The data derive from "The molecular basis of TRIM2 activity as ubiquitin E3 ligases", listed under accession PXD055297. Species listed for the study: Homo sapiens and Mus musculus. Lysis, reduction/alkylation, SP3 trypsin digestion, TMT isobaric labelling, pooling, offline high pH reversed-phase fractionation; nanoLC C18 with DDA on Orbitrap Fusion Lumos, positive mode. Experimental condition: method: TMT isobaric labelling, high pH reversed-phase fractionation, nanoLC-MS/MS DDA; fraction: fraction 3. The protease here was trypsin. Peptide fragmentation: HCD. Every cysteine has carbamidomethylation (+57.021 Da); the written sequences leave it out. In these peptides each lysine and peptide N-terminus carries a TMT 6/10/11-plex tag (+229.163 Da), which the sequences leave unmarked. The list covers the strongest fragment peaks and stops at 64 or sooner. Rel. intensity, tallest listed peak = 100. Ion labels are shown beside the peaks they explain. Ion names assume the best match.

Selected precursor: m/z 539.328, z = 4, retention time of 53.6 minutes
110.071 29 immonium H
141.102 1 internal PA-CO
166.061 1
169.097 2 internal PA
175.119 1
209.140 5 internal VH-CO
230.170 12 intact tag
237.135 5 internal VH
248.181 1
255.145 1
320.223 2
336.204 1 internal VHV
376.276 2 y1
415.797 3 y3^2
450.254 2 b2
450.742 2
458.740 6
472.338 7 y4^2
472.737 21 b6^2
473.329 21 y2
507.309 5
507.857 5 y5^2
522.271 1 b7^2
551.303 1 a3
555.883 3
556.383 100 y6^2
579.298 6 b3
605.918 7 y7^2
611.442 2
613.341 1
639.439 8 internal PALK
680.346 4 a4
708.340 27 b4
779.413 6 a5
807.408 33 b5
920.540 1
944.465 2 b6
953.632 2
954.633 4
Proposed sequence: GYEEVHVPALKPK
Confidence in the match: almost certain
Modified residues: only the fixed ones
Elemental formula: C92[13C]12H167N20[15N]3O25
Monoisotopic mass: 2153.2817 Da
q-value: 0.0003
Stretches of unproven order: G1-Y2